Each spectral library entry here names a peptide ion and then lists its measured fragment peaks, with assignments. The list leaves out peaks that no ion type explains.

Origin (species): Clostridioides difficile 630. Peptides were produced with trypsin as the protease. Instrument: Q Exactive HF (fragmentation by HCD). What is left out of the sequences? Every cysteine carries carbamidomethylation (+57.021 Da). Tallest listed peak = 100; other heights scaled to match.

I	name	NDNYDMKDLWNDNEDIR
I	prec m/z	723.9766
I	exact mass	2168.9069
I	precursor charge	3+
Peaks
ion at 104.053, 5 immonium M
ion at 136.076, 26 immonium Y
ion at 159.092, 62 immonium W
ion at 175.119, 26 y1
ion at 201.124, 11 DL-28 internal
ion at 202.083, 16 a2
ion at 212.066, 9 b2-18
ion at 213.051, 10 b2-17
ion at 229.119, 4 DL internal
ion at 230.078, 57 b2
ion at 260.142, 4 MK internal
ion at 288.203, 100 y2
ion at 327.093, 11 b3-17
ion at 344.120, 12 b3
ion at 393.141, 9 DNY internal
ion at 403.231, 10 y3
ion at 532.276, 5 y4
ion at 646.316, 31 y5
ion at 761.342, 32 y6
ion at 766.344, 5 y12-17(2+)
ion at 832.365, 4 y13(2+)
ion at 858.364, 9 y7-17
ion at 875.388, 54 y7
ion at 1061.463, 28 y8
ion at 1174.544, 12 y9
ion at 1289.577, 18 y10
Reliability: firm, 99%

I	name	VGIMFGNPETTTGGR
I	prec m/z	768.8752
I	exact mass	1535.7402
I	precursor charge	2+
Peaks
ion at 104.053, 7 immonium M
ion at 120.081, 9 immonium F
ion at 129.103, 18 a2
ion at 157.097, 3 b2
ion at 175.119, 5 y1
ion at 217.137, 7 IM-28 internal
ion at 227.102, 3 PE internal
ion at 232.140, 6 y2
ion at 245.131, 5 IM internal
ion at 251.122, 10 MF-28 internal
ion at 270.181, 30 b3
ion at 279.117, 8 MF internal
ion at 289.163, 5 y3
ion at 302.154, 9 GIM internal
ion at 336.136, 2 MFG internal
ion at 390.210, 2 y4
ion at 401.223, 2 b4
ion at 409.703, 4 y8(2+)
ion at 449.220, 2 GIMF internal
ion at 491.256, 7 y5
ion at 592.306, 12 y6
ion at 702.328, 2 b7-17
ion at 703.334, 3 y7-18
ion at 721.344, 3 y7
ion at 801.376, 2 y8-17
ion at 818.401, 100 y8
ion at 915.409, 2 y9-17
ion at 932.446, 19 y9
ion at 989.466, 75 y10
ion at 1136.535, 60 y11
ion at 1267.578, 21 y12
Reliability: firm, 99%

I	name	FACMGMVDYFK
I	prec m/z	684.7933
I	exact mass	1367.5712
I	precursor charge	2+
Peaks
ion at 104.053, 8 immonium M
ion at 120.081, 100 immonium F
ion at 129.102, 17 y1-18
ion at 130.086, 10 y1-17
ion at 133.043, 45 immonium C(cam)
ion at 136.076, 18 immonium Y
ion at 147.113, 17 y1
ion at 189.069, 3 MG internal
ion at 191.118, 30 a2
ion at 219.113, 20 b2
ion at 232.075, 3 AC internal
ion at 264.083, 10 CM-28 internal
ion at 279.097, 3 DY internal
ion at 292.079, 2 CM internal
ion at 294.180, 16 y2
ion at 311.137, 3 YF internal
ion at 320.112, 2 MGM internal
ion at 349.101, 8 CMG internal
ion at 351.148, 4 a3
ion at 379.144, 28 b3
ion at 403.162, 4 GMVD internal
ion at 457.245, 18 y3
ion at 572.272, 20 y4
ion at 671.337, 8 y5
ion at 802.375, 4 y6
ion at 859.401, 49 y7
ion at 990.445, 24 y8
ion at 1150.475, 12 y9
ion at 1221.512, 4 y10
Reliability: firm, 99%

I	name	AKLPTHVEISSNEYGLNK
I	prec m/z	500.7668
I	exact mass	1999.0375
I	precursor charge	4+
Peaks
ion at 102.055, 25 immonium E
ion at 110.071, 12 immonium H
ion at 129.103, 100 y1-18
ion at 130.087, 10 y1-17
ion at 136.076, 98 immonium Y
ion at 143.119, 20 GL-28 internal
ion at 147.113, 19 y1
ion at 171.113, 11 GL internal
ion at 173.129, 24 IS-28 internal
ion at 183.113, 16 b2-17
ion at 193.098, 4 YG-28 internal
ion at 197.129, 4 b4-17(2+)
ion at 200.139, 34 b2
ion at 201.124, 25 IS internal
ion at 202.083, 4 SN internal
ion at 221.092, 4 YG internal
ion at 228.134, 5 LN internal
ion at 243.145, 4 y2-18
ion at 244.129, 17 y2-17
ion at 261.156, 40 y2
ion at 295.214, 9 b3-18
ion at 296.196, 32 b3-17
ion at 313.224, 17 b3
ion at 374.238, 11 y3
ion at 431.262, 77 y4
ion at 435.234, 4 PTHV internal
ion at 438.750, 12 b8(2+)
ion at 495.292, 4 b9(2+)
ion at 538.806, 5 b10(2+)
ion at 564.278, 13 PTHVE internal
ion at 573.318, 4 b11-18(2+)
ion at 594.327, 33 y5
ion at 630.337, 5 b12-18(2+)
ion at 677.361, 19 PTHVEI internal
ion at 859.468, 5 b8-17
ion at 876.499, 6 b8
Reliability: firm, 99%